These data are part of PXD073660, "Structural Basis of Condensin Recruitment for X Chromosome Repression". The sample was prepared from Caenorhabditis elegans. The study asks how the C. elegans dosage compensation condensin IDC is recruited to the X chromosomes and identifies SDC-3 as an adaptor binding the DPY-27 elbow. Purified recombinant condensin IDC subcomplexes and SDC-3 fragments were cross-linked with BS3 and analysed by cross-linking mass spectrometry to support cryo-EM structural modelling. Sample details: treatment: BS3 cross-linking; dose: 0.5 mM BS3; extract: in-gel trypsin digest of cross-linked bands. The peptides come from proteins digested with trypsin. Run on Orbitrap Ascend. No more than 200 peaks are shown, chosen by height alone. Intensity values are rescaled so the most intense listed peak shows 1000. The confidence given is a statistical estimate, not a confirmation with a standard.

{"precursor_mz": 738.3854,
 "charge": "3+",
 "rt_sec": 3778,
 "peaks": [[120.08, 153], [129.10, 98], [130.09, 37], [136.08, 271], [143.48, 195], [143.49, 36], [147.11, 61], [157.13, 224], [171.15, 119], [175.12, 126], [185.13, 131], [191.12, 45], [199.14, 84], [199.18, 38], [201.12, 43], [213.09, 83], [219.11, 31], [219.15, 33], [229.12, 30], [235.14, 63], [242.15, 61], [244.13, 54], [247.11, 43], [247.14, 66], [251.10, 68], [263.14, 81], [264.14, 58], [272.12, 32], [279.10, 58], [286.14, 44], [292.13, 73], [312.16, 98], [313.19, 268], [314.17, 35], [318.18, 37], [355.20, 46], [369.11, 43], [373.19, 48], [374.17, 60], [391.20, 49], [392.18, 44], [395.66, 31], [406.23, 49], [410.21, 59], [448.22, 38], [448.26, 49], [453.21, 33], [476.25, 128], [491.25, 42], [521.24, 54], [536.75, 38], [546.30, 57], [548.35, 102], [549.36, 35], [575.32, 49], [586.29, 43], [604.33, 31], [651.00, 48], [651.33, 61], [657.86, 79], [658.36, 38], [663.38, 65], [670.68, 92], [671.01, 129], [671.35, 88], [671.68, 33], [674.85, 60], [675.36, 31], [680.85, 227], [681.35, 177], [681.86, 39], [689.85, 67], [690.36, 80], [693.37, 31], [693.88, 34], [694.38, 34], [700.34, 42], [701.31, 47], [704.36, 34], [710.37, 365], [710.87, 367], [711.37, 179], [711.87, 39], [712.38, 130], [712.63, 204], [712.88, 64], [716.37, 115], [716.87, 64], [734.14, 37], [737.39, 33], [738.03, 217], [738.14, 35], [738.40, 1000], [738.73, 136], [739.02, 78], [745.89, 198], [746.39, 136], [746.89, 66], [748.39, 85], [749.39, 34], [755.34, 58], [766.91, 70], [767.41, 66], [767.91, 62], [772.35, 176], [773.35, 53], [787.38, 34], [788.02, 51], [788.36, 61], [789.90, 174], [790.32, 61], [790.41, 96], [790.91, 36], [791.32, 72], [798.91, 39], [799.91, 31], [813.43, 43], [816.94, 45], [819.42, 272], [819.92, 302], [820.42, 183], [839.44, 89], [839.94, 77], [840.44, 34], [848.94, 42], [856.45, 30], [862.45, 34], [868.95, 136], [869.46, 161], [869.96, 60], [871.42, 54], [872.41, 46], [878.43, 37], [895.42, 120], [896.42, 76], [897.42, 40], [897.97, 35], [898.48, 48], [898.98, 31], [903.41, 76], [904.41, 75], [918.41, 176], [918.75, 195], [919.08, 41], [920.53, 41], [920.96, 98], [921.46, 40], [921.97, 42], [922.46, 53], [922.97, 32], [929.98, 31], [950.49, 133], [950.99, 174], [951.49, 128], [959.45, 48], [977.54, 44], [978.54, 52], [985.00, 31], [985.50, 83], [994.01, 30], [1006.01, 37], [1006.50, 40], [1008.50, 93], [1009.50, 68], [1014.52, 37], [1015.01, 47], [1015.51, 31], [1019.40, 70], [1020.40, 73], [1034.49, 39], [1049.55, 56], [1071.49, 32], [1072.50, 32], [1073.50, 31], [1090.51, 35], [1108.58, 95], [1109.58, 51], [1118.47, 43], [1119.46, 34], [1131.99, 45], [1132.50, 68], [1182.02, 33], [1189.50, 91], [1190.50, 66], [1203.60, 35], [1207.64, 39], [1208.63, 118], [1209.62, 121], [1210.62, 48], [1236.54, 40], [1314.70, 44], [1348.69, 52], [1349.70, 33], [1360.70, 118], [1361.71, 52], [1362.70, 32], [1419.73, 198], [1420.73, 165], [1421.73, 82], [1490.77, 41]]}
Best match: AIQYVFAPDVMEK[+58.0055]DFLLR
Match probability: 0.65
Alternative assignments: other [0.35]
Measured neutral mass: 2212.134 Da
Fragment annotation: 120.08: imm. F; 136.08: imm. Y; 157.13: a2; 175.12: y1; 185.13: b2; 312.16: internal-PDV; 313.19: b3; 318.18: internal-VFA; 391.20: internal-QYV; 410.21: internal-YVF; 448.26: a4; 476.25: b4; 548.35: y4; 549.36: y4 13C; 575.32: b5; 663.38: y5; 710.87: y11 2+; 711.37: y11 2+ 13C; 711.87: y11 2+ 13C2; 819.92: y13 2+; 820.42: y13 2+ 13C; 869.46: y14 2+; 869.96: y14 2+ 13C; 950.99: y15 2+; 951.49: y15 2+ 13C; 978.54: y7; 1006.01: y16-H2O 2+; 1006.50: y16-H2O 2+ 13C; 1208.63: y9